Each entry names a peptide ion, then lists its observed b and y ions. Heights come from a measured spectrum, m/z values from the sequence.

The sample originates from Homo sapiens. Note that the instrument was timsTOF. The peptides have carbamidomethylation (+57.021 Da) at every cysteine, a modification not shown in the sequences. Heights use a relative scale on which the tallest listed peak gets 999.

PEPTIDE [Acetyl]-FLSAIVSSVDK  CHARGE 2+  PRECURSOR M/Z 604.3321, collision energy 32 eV
303.170 [559] [b2]
361.208 [559] [y3]
390.202 [846] [b3]
448.240 [433] [y4]
461.239 [213] [b4]
535.272 [633] [y5]
574.324 [386] [b5]
634.341 [206] [y6]
673.392 [906] [b6]
747.425 [559] [y7]
818.462 [999] [y8]
905.494 [879] [y9]
1018.578 [233] [y10]

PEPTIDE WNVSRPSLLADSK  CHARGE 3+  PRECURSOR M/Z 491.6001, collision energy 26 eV
234.145 [641] [y2]
301.130 [327] [b2]
349.172 [528] [y3]
420.209 [346] [y4]
493.785 [289] [y9++]
533.293 [276] [y5]
537.301 [829] [y10++]
586.835 [905] [y11++]
620.328 [647] [b11++]
643.857 [999] [y12++]
663.844 [635] [b12++]
830.462 [283] [y8]
940.500 [270] [b8]
1053.584 [189] [b9]

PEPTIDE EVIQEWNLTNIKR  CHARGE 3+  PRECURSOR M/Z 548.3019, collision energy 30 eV
229.118 [364] [b2]
416.298 [263] [y3]
429.761 [587] [y7++]
470.261 [289] [b4]
522.801 [999] [y8++]
530.341 [732] [y4]
587.322 [530] [y9++]
599.304 [320] [b5]
631.389 [372] [y5]
651.352 [859] [y10++]
707.894 [500] [y11++]
744.473 [324] [y6]
757.428 [171] [y12++]
785.383 [250] [b6]
858.516 [302] [y7]
1044.595 [285] [y8]
1173.637 [263] [y9]

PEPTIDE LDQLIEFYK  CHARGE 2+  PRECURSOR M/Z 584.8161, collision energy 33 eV
229.118 [122] [b2]
310.176 [453] [y2]
357.177 [327] [b3]
457.245 [337] [y3]
470.261 [195] [b4]
583.345 [124] [b5]
586.287 [246] [y4]
699.371 [999] [y5]
812.455 [639] [y6]
859.456 [162] [b7]
940.514 [234] [y7]
1022.519 [79] [b8]
1055.541 [617] [y8]

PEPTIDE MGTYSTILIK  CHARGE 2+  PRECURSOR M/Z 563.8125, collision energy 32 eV
260.197 [329] [y2]
290.117 [434] [b3]
373.281 [982] [y3]
486.365 [368] [y4]
587.413 [779] [y5]
641.260 [384] [b6]
674.445 [609] [y6]
754.344 [302] [b7]
837.508 [999] [y7]
867.428 [280] [b8]
938.556 [335] [y8]
980.512 [549] [b9]
995.577 [439] [y9]

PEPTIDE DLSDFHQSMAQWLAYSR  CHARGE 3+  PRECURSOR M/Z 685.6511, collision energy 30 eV
262.151 [140] [y2]
398.211 [334] [y6++]
425.214 [174] [y3]
431.177 [179] [b4]
496.251 [999] [y4]
531.221 [285] [b9++]
563.279 [238] [y9++]
566.740 [341] [b10++]
609.336 [447] [y5]
630.769 [221] [b11++]
715.305 [250] [b6]
723.809 [277] [b12++]
780.351 [218] [b13++]
795.415 [314] [y6]
843.363 [118] [b7]
870.402 [204] [y14++]
913.918 [113] [y15++]
923.473 [339] [y7]
930.395 [177] [b8]
994.510 [133] [y8]
1061.436 [74] [b9]
1132.473 [96] [b10]
1212.583 [147] [y10]
1260.531 [118] [b11]
1446.611 [216] [b12]